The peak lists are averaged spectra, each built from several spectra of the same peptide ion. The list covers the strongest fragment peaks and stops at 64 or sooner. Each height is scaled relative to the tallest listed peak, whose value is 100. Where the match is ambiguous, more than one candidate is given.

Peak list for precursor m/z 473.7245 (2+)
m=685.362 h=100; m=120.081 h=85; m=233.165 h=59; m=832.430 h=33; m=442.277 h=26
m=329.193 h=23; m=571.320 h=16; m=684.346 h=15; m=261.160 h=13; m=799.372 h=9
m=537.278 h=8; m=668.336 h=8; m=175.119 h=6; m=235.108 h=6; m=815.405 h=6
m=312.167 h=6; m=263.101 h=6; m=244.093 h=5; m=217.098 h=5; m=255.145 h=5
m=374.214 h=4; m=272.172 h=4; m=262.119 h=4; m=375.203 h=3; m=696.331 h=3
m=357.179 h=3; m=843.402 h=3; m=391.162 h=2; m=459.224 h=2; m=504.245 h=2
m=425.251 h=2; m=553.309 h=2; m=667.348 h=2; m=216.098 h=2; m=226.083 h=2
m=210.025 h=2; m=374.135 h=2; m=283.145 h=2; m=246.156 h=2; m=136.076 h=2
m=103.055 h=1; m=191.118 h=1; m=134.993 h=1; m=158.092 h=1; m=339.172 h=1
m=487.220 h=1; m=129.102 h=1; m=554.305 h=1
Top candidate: FDFYQAR - 0.99
Modified residues: none | Molecular formula: C45H59N11O12 | Explained intensity: 29% | Bond coverage: 6 of 6 | Order not fixed by the main ion series: none
Fragment ions: 120.081: F immonium, 136.076: Y immonium, 158.092: y1-NH3+, 175.119: y1+, 235.108: a2+, 246.156: y2+, 263.101: b2+, 374.214: y3+, 537.278: y4+, 684.346: y5+, 799.372: y6+

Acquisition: The sample derives from Escherichia coli. Fragmentation was done with HCD.